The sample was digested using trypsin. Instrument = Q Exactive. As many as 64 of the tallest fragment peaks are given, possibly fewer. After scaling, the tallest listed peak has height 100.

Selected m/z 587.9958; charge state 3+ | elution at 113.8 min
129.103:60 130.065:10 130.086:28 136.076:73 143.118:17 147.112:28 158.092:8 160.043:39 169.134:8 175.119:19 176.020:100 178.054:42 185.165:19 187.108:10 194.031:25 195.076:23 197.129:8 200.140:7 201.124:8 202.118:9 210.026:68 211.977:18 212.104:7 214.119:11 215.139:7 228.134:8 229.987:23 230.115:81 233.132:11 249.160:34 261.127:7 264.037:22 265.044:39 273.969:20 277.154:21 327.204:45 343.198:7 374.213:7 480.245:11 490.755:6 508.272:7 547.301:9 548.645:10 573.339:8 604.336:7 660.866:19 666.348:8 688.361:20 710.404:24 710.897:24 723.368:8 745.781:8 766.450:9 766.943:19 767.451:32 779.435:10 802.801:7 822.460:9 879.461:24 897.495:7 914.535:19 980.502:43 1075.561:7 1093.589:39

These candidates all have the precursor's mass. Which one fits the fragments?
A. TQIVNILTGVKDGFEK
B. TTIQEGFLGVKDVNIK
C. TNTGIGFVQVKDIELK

A
b and y ions matched: 13 for A, 1 for B and 1 for C.

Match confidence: 0.99
Ion assignments: [(129.10, "y1-H2O"), (130.09, "y1-NH3"), (147.11, "y1"), (202.12, "a2"), (212.10, "b2-H2O"), (230.12, "b2"), (327.20, "internal-IVN"), (343.20, "b3"), (480.25, "y4"), (490.76, "y9++"), (547.30, "y10++"), (660.87, "y12++"), (710.40, "y13++"), (723.37, "y6"), (766.94, "y14++"), (767.45, "y14++ iso1"), (822.46, "y15-NH3++"), (879.46, "y8"), (980.50, "y9"), (1075.56, "y10-H2O"), (1093.59, "y10")]